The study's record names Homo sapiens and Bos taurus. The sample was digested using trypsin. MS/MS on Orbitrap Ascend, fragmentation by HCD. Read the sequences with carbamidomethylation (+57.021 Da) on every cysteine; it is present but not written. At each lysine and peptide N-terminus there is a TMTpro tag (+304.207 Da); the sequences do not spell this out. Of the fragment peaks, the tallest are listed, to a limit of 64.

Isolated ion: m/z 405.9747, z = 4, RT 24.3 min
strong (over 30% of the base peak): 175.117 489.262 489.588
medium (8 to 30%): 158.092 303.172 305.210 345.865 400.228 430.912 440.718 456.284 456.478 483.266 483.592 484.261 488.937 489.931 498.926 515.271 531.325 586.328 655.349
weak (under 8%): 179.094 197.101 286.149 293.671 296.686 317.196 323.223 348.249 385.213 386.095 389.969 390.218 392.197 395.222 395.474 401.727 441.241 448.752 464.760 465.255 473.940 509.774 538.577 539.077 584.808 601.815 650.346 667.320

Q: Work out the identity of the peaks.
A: 175.117 [y1 +R] | 303.172 [y2 +Q] | 586.328 [y5 +PSV] | 293.671 [y5²⁺] | 400.228 [y7²⁺ +GR] | 464.760 [y8²⁺ +E] | 515.271 [y9²⁺ +T] | 296.686 [b2²⁺ +MR] | 345.865 [b6³⁺] | 158.092 [y1-NH3] | 286.149 [y2-NH3] | 385.213 [y3-NH3] | 584.808 [y10-NH3²⁺] | 509.774 [b6-NH3²⁺] | 601.815 [b8-NH3²⁺] | 401.727 [precursor-NH3⁴⁺] | 305.210 [tag ion]

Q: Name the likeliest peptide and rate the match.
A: MRTEGRPSVQR
Reliability: 99%

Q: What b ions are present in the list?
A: b2 and b6.

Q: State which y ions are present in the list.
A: y1, y2, y5, y7, y8 and y9.

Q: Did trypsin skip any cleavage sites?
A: Total missed: 1 (after R2).